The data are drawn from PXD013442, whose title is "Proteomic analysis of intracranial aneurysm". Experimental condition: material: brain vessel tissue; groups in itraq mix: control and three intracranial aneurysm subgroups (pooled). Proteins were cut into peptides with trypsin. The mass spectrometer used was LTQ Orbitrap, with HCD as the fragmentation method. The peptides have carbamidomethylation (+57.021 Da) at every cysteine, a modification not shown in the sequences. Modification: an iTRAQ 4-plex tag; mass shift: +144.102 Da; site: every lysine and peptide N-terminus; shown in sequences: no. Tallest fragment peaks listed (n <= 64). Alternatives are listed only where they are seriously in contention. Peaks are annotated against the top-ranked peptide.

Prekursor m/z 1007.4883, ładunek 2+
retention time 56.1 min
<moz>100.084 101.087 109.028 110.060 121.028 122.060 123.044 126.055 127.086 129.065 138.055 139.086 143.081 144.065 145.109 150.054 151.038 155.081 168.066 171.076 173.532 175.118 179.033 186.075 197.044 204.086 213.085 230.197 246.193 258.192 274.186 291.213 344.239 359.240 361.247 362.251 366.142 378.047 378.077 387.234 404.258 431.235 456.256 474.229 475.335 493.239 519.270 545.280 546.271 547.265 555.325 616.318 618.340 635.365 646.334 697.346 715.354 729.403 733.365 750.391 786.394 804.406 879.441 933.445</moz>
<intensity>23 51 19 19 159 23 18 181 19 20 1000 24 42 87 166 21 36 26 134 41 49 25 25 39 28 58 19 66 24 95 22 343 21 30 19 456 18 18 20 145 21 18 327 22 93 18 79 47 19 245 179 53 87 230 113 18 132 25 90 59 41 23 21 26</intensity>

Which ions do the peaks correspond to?
145.109,intact tag
230.197,a1
258.192,b1
274.186,y1-NH3
291.213,y1
344.239,y2-H2O
359.240,a2
362.251,y2
387.234,b2
475.335,y3
519.270,a3
547.265,b3
618.340,y4-NH3
635.365,y4
646.334,b4
715.354,b5-H2O
733.365,b5
750.391,y5
786.394,b6-H2O
804.406,b6
879.441,y6
933.445,b7

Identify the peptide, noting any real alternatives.
IECVSAETTEDCIAK (firm)